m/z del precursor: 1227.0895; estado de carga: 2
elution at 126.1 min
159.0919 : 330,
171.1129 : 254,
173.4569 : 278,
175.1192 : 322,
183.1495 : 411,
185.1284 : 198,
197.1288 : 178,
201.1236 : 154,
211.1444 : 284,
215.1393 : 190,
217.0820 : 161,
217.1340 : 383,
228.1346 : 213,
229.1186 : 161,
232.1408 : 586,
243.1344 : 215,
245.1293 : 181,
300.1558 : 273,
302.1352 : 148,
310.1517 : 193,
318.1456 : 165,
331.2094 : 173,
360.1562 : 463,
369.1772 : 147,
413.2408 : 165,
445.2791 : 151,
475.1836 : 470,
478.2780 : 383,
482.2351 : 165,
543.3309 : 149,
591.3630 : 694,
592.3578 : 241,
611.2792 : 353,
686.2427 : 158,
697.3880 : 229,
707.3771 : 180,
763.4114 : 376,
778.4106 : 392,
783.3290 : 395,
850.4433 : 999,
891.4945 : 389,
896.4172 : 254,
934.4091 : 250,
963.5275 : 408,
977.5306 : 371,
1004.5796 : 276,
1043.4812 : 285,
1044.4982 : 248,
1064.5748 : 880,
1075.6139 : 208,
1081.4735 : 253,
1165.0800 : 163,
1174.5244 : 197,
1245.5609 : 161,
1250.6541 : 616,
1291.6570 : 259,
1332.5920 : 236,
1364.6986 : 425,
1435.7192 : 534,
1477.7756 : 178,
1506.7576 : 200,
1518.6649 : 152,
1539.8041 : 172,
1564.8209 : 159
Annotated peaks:
| m/z | ion |
|---|---|
| 175.1192 | y1+ +R |
| 232.1408 | y2+ +G |
| 331.2094 | y3+ +V |
| 478.2780 | y4+ +F |
| 591.3630 | y5+ +I |
| 763.4114 | y7+ +GD |
| 850.4433 | y8+ +S |
| 963.5275 | y9+ +I |
| 1064.5748 | y10+ +T |
| 1250.6541 | y11+ +W |
| 1364.6986 | y12+ +N |
| 1477.7756 | y13+ +L |
| 1564.8209 | y14+ +S |
| 360.1562 | internal PFD |
| 475.1836 | internal PFDD |
| 159.0919 | immonium W |
Putative peptide: SVPFDDNNSLNWTISGDIFVGR
Probability correct: 99%
PTMs: none
Calculated monoisotopic mass: 2452.1659 Da
Bonds covered: 13 of 21
Taxon: Fusobacterium nucleatum

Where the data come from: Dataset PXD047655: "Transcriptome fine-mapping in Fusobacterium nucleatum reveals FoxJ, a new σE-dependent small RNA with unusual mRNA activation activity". Sample source (organism): Fusobacterium nucleatum subsp. nucleatum ATCC 23726. Conditions of this sample: strain: ATCC 23726; material: cells; genome: NZ_CP028109.1. Cleavage enzyme: trypsin. For these measurements the instrument was Orbitrap Fusion and fragmentation was done by HCD.